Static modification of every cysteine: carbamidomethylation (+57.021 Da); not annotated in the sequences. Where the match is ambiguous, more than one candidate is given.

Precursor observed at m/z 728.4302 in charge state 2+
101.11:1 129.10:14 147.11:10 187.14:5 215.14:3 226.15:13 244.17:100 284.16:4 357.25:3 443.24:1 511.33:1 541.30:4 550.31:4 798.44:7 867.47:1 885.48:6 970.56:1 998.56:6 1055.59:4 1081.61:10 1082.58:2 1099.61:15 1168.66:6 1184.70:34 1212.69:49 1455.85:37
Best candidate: RLLQTGESITIPK
P(correct): 0.99
Alternatives: none
PTMs: none
Chemical formula: C64H114N18O20
Precursor error: +0.1 ppm
Cleavages seen: 7 of 12
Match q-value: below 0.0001
Organism: Nitrososphaera viennensis
Measured neutral mass: 1454.846 Da
Stretches of unproven order: R1-Q4, T5-E7
Peaks accounted for:
101.11 1 immonium K
129.10 14 y1-H2O
147.11 10 y1
187.14 5 int. IT-CO
215.14 3 int. IT
226.15 13 y2-H2O
244.17 100 y2
284.16 4 n/a
357.25 3 y3
443.24 1 b8++
511.33 1 b4
541.30 4 b10-H2O++
550.31 4 b10++
798.44 7 b7
867.47 1 b8-H2O
885.48 6 b8
970.56 1 a9
998.56 6 b9
1055.59 4 n/a
1081.61 10 b10-H2O
1082.58 2 b10-NH3
1099.61 15 b10
1168.66 6 y11-H2O
1184.70 34 a11
1212.69 49 b11
1455.85 37 prec

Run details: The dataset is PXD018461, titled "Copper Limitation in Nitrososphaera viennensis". The analysed material came from Nitrososphaera viennensis EN76. Sample details: strain: EN76; material: cells; treatment: copper limitation (TETA chelator); time: 13 days; extract: TRIzol protein extract. The peptides come from proteins digested with trypsin. MS used: Q Exactive Plus. Processing: isotope clusters collapsed and converted to charge 1; other peaks left as measured.